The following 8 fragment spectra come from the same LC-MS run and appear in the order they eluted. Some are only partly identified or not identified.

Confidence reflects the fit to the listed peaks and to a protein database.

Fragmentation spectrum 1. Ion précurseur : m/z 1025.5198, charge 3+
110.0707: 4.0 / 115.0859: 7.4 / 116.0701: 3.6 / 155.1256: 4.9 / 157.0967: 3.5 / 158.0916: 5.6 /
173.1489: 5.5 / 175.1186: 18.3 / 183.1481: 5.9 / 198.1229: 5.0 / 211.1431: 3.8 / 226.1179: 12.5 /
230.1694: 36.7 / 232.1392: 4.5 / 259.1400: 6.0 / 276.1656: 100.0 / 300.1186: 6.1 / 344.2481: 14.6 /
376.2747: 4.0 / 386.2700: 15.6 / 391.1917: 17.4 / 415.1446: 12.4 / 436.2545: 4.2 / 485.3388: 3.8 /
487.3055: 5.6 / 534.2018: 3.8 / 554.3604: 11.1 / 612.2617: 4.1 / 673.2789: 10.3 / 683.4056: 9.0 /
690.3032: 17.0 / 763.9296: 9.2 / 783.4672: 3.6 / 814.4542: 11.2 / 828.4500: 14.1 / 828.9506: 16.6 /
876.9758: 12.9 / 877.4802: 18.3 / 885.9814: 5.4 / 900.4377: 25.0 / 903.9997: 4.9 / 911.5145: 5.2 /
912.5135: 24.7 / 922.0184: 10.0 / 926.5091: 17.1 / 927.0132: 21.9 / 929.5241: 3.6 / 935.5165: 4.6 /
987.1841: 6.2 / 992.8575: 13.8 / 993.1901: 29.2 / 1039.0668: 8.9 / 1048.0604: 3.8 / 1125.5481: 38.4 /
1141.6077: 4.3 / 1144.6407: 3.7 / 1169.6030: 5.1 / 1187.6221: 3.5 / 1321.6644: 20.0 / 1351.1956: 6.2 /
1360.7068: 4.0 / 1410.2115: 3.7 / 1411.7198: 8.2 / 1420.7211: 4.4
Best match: [+229.1629]-RVS[+79.9663]EVEEEK[+229.1629]EPVPQPLPSDDTR
P(correct): 0.99
Molecular formula: C123[13C]8H215N32[15N]2O48P
Cleavages seen: 9 of 21
Source protein: U4/U6.U5 tri-snRNP-associated protein 1 (SART1, O43290)
Taxon: Homo sapiens
Residues whose order the peaks leave open: S3-E10, P11-V12, P13-Q14, P15-L16, P17-D19
Explained peaks:
276.1656 y2
1125.5481 y10
230.1694 whole tag
993.1901 p-H3PO4^3 isotope
900.4377 y8
927.0132 b12-H3PO4^2 isotope
1321.6644 y12
175.1186 y1
877.4802 b11-H3PO4^2 isotope
391.1917 y3
926.5091 b12-H3PO4^2
690.3032 y6
828.9506 b10-H3PO4^2 isotope
386.2700 b1
828.4500 b10-H3PO4^2
992.8575 p-H3PO4^3
876.9758 b11-H3PO4^2
226.1179 internal PQ
415.1446 internal PSDD
554.3604 b3-H3PO4
673.2789 y6-NH3
763.9296 b9-H3PO4^2
683.4056 b4-H3PO4
1039.0668 b14-H3PO4^2
1351.1956 b20-H3PO4^2
300.1186 internal PSD
259.1400 y2-NH3
183.1481 internal PL-CO
487.3055 internal EK[+229.1629]
158.0916 y1-NH3
911.5145 b6-H3PO4
1169.6030 b8-H3PO4
198.1229 internal PQ-CO
436.2545 internal PQPL
485.3388 b2
211.1431 internal PL

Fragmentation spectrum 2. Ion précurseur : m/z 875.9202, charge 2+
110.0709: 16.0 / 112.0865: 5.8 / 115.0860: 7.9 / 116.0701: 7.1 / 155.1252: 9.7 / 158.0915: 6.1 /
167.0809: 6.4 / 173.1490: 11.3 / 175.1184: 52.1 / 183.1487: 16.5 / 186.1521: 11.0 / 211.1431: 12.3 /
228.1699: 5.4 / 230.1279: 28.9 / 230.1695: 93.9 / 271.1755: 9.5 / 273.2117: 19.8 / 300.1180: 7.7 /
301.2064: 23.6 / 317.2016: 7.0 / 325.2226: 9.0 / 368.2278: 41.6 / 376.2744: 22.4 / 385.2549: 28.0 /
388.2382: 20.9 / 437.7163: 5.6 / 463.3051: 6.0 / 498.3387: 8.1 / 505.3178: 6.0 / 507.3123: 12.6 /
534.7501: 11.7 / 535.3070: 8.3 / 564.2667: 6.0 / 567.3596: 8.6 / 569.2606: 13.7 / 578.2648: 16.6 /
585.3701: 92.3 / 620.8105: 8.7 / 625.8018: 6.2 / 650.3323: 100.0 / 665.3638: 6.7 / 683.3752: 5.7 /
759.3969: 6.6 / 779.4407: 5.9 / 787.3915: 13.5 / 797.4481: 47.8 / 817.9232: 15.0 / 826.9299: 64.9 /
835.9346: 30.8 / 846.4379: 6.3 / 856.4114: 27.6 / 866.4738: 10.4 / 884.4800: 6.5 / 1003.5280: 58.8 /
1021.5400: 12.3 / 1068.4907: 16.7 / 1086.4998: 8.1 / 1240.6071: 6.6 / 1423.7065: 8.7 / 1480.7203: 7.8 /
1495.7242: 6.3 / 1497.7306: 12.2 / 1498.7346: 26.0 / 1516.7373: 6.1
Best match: [+229.1629]-ASFDHS[+79.9663]PDSLPLR
P(correct): 0.99
Molecular formula: C71[13C]4H117N19[15N]O26P
Cleavages seen: 10 of 12
Source protein: Lysine-specific histone demethylase 2 (KDM1B, Q8NB78)
Taxon: Homo sapiens
Residues whose order the peaks leave open: P7-D8, P11-L12
Explained peaks:
650.3323 b4
230.1695 whole tag
585.3701 y5
826.9299 p-H3PO4^2
1003.5280 y9-H3PO4
175.1184 y1
797.4481 y7
368.2278 y3-NH3
385.2549 y3
856.4114 b6-H3PO4
301.2064 b1
388.2382 b2
273.2117 a1
1068.4907 b8-H3PO4
578.2648 b9-H3PO4^2
183.1487 internal LP-CO
110.0709 Imm-H
787.3915 b5
507.3123 a3
211.1431 internal LP
534.7501 b8-H3PO4^2
866.4738 y8-H3PO4
271.1755 y2-NH3
567.3596 y5-H2O
535.3070 b3
498.3387 y4
300.1180 internal PDS
759.3969 a5
158.0915 y1-NH3
779.4407 y7-H2O
112.0865 Imm-R-NH3
683.3752 y6-NH3

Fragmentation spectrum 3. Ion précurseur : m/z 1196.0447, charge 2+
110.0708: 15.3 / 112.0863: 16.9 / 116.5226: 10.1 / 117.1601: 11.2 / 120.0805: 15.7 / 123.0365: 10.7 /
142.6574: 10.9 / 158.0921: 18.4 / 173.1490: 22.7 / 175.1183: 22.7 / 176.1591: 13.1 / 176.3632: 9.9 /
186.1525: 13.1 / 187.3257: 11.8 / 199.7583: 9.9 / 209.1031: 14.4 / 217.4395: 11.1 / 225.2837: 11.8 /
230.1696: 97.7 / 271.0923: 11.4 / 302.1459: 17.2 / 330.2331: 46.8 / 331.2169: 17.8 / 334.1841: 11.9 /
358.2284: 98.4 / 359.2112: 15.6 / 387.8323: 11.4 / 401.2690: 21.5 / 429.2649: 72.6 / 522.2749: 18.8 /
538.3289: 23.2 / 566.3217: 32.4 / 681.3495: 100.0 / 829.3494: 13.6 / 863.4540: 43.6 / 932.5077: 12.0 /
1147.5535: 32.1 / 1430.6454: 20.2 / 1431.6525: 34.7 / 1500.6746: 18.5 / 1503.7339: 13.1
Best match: [+229.1629]-QAHDLS[+79.9663]PAAESSSTFSFSGR
P(correct): 0.90
Molecular formula: C96[13C]4H153N27[15N]O38P
Cleavages seen: 6 of 19
Source protein: Supervillin (SVIL, O95425)
Taxon: Homo sapiens
Residues whose order the peaks leave open: L5-S6, P7-G19
Explained peaks:
681.3495 b4
358.2284 b1
230.1696 whole tag
429.2649 b2
330.2331 a1
863.4540 b6-H3PO4
1431.6525 y14 isotope
566.3217 b3
538.3289 a3
175.1183 y1
401.2690 a2
1430.6454 y14
158.0921 y1-NH3
302.1459 y3-NH3
112.0863 Imm-R-NH3
120.0805 Imm-F
110.0708 Imm-H
209.1031 internal AH

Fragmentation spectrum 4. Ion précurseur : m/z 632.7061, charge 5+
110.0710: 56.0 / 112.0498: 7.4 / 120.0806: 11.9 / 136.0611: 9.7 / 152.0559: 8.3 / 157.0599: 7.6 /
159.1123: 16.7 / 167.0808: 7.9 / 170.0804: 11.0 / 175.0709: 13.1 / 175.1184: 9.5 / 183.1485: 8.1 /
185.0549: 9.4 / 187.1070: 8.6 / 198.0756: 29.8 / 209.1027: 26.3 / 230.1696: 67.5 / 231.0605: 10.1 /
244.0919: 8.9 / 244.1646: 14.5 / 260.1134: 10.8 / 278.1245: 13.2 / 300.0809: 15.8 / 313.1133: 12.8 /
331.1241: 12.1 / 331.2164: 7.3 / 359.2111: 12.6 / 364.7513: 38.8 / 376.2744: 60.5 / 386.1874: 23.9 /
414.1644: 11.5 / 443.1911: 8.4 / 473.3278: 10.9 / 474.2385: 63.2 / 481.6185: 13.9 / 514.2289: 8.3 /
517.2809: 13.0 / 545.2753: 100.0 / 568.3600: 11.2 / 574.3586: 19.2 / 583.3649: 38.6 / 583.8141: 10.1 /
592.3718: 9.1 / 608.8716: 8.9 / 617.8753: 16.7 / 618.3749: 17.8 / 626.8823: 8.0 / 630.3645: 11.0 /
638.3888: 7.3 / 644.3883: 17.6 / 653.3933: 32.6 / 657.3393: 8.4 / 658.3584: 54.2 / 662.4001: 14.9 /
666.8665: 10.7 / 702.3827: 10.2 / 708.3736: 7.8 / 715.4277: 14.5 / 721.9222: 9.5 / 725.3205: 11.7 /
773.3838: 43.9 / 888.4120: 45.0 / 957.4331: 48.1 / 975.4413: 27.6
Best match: [+229.1629]-EDALDDSVSSSSVHAS[+79.9663]PLASS[+79.9663]PVRK[+229.1629]
P(correct): 0.15
Also possible: [+229.1629]-EDALDDSVSSSS[+79.9663]VHAS[+79.9663]PLASSPVRK[+229.1629] (0.10); [+229.1629]-EDALDDSVS[+79.9663]SSSVHAS[+79.9663]PLASSPVRK[+229.1629] (0.10); [+229.1629]-EDALDDSVSS[+79.9663]SSVHAS[+79.9663]PLASSPVRK[+229.1629] (0.10)
The fragments leave the site open.
Explained peaks, taking the likeliest candidate:
545.2753 b3
230.1696 whole tag
474.2385 b2
376.2744 y1
110.0710 Imm-H
658.3584 b4
957.4331 b7-H2O
888.4120 b6
773.3838 b5
364.7513 y4^2
583.3649 y9-H3PO4^2
975.4413 b7
209.1027 internal HA
159.1123 internal SV-CO
175.0709 internal SS
517.2809 a3
359.2111 b1
630.3645 a4
666.8665 y10-H3PO4^2
702.3827 y11-H3PO4^2
231.0605 internal DD
187.1070 internal SV
157.0599 internal SS-H2O
331.2164 a1

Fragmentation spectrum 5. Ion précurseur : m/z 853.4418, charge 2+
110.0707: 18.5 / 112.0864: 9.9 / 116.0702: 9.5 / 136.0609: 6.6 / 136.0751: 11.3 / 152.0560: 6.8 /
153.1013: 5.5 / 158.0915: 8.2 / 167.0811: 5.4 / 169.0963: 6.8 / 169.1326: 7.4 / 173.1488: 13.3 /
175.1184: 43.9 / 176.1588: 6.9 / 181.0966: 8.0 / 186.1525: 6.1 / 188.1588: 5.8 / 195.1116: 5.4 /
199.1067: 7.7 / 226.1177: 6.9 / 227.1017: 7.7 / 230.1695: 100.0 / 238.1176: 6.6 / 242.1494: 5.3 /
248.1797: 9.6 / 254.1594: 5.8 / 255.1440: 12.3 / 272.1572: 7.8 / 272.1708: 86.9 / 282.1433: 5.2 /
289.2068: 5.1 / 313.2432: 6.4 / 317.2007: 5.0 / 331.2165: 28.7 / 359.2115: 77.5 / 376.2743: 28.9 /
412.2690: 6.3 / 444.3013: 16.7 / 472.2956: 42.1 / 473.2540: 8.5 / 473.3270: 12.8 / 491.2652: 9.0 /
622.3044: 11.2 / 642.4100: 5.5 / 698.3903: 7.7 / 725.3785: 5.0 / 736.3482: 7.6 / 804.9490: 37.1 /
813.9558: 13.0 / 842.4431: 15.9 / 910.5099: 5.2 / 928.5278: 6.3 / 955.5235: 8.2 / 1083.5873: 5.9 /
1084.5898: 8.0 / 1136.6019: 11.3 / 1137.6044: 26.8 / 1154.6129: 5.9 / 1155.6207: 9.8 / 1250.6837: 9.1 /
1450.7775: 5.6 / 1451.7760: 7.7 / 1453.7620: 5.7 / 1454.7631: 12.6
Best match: [+229.1629]-ELPESGIQLGT[+79.9663]PR
P(correct): 0.99
Molecular formula: C68[13C]4H122N18[15N]O26P
Cleavages seen: 8 of 12
Source protein: Translation initiation factor eIF2B subunit delta (EIF2B4, Q9UI10)
Taxon: Homo sapiens
Residues whose order the peaks leave open: P3-E4, S5-G6, L9-T11
Explained peaks:
230.1695 whole tag
272.1708 y2
359.2115 b1
175.1184 y1
472.2956 b2
331.2165 a1
444.3013 a2
842.4431 b6
255.1440 y2-NH3
1136.6019 y11-H3PO4
112.0864 Imm-R-NH3
158.0915 y1-NH3
955.5235 b7
1084.5898 b8 isotope
698.3903 b4
199.1067 internal PE-CO
227.1017 internal PE
1083.5873 b8
254.1594 y2-H2O
242.1494 internal IQ
910.5099 y9-H3PO4

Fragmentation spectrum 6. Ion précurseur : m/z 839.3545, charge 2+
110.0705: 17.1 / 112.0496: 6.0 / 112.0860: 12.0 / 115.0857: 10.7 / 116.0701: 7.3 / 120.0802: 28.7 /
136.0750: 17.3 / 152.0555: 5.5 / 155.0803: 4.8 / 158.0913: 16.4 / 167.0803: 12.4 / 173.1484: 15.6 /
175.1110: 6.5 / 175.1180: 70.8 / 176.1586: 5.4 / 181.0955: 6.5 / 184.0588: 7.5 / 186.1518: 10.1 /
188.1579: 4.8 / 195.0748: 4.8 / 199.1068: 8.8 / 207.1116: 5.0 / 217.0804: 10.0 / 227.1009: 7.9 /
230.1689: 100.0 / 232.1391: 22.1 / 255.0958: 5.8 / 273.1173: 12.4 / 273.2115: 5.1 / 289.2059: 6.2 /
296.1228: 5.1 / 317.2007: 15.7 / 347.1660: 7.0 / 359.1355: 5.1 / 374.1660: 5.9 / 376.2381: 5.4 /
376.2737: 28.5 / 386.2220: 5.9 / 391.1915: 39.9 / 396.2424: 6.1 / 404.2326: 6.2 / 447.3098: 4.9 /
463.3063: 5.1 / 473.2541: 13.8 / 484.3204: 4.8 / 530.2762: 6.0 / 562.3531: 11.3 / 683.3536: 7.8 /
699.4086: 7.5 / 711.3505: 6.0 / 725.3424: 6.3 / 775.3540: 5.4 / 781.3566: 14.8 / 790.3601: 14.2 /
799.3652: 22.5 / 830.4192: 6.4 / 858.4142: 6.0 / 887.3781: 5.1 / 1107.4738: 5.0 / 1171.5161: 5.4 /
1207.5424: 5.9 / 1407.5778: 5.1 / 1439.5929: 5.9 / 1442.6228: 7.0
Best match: [+229.1629]-SSS[+79.9663]GYFSFDTDR
P(correct): 0.65
Also possible: [+229.1629]-SSSGYFS[+79.9663]FDTDR (0.30)
The fragments leave the site open.
Source protein: Bcl-2-like protein 11 (BCL2L11, O43521)
Taxon: Homo sapiens
Explained peaks, taking the likeliest candidate:
230.1689 whole tag
175.1180 y1
391.1915 y3
120.0802 Imm-F
136.0750 Imm-Y
158.0913 y1-NH3
317.2007 b1
790.3601 p-H3PO4^2
473.2541 b3-H3PO4
273.1173 y2-NH3
112.0860 Imm-R-NH3
289.2059 a1
404.2326 b2
530.2762 b4-H3PO4
374.1660 y3-NH3
386.2220 b2-H2O
376.2381 a2
887.3781 y7
1107.4738 y9

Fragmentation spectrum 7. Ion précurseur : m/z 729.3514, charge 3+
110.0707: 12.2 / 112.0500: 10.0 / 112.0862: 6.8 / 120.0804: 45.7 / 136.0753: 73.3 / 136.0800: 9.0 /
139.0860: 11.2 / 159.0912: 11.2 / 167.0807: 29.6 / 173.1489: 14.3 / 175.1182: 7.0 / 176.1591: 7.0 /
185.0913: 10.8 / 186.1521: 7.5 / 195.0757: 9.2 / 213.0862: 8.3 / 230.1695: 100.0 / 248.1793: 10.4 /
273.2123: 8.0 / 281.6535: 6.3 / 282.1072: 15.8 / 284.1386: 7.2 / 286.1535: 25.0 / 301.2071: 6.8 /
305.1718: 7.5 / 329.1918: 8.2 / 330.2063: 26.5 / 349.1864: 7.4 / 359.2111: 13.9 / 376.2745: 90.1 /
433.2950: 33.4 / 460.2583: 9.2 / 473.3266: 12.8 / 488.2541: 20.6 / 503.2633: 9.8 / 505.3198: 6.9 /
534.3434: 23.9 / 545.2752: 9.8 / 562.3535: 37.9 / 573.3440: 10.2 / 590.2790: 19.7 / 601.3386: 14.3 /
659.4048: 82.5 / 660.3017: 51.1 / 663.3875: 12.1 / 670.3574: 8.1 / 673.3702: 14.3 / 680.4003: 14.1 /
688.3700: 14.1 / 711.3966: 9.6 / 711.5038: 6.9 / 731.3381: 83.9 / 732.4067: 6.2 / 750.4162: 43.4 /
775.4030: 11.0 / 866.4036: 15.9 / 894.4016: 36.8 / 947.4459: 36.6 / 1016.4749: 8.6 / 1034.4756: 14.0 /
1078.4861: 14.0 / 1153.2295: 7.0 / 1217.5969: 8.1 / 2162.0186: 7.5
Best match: [+229.1629]-AEDDAYTT[+79.9663]FISETGK[+229.1629]
P(correct): 0.65
Also possible: [+229.1629]-AEDDAYT[+79.9663]TFISETGK[+229.1629] (0.35)
The fragments leave the site open.
Source protein: Nucleus accumbens-associated protein 1 (NACC1, Q96RE7)
Taxon: Homo sapiens
Explained peaks, taking the likeliest candidate:
230.1695 whole tag
376.2745 y1
731.3381 b5
136.0753 Imm-Y
660.3017 b4
120.0804 Imm-F
750.4162 y5
894.4016 b6
433.2950 y2
534.3434 y3
866.4036 a6
1078.4861 b8-H3PO4
663.3875 y4
545.2752 b3
273.2123 a1
301.2071 b1
732.4067 y5-H2O

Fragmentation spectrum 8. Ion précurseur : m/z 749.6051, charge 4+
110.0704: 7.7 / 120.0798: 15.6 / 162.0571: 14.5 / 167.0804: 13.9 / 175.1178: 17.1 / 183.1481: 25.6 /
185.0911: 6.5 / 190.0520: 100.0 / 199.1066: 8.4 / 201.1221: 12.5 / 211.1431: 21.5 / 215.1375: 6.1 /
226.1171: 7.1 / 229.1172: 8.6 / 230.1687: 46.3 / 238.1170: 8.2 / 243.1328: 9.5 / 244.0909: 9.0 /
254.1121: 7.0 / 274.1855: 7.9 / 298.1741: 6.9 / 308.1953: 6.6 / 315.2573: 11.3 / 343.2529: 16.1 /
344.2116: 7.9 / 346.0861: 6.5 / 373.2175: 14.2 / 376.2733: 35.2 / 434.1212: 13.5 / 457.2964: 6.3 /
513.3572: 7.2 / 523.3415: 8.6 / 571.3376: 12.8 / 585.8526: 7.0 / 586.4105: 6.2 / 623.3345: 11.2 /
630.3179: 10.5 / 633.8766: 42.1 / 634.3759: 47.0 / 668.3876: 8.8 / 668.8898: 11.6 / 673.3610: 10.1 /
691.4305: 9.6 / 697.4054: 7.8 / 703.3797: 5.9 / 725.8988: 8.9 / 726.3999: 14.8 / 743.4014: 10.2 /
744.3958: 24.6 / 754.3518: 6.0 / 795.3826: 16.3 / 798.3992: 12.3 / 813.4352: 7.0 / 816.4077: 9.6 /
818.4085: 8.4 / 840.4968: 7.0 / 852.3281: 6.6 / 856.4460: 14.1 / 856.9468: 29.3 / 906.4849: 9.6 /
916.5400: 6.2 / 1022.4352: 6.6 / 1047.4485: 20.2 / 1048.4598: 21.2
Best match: [+42.0106]-M[+15.9949]EDLDQSPLVSSSDS[+79.9663]PPRPQPAFK[+229.1629]
P(correct): 0.90
Molecular formula: C123[13C]4H201N31[15N]O47PS
Cleavages seen: 8 of 23
Source protein: Reticulon-4 (RTN4, Q9NQC3)
Taxon: Homo sapiens
Residues whose order the peaks leave open: E2-D3, L4-S12, S13-S15, P16-R18, P19-Q20, P21-A22
Explained peaks:
190.0520 b1
634.3759 y9^2 isotope
230.1687 whole tag
633.8766 y9^2
376.2733 y1
120.0798 Imm-F
726.3999 y11-H3PO4^2 isotope
162.0571 a1
856.4460 y14-H3PO4^2
434.1212 b3
668.8898 y10-H3PO4^2 isotope
691.4305 y4
725.8988 y11-H3PO4^2
668.3876 y10-H3PO4^2
523.3415 y2
818.4085 y12^2
298.1741 internal SPL
916.5400 y6

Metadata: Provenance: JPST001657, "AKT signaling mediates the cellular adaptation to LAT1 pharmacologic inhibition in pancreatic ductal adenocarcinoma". Sample origin: Homo sapiens. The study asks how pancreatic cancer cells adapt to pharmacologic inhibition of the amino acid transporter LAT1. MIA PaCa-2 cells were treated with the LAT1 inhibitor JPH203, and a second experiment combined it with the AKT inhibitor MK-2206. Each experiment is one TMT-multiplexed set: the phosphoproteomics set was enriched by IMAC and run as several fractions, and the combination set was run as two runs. Enzyme used for proteolysis: trypsin. The mass spectrometer used for acquisition was Q Exactive.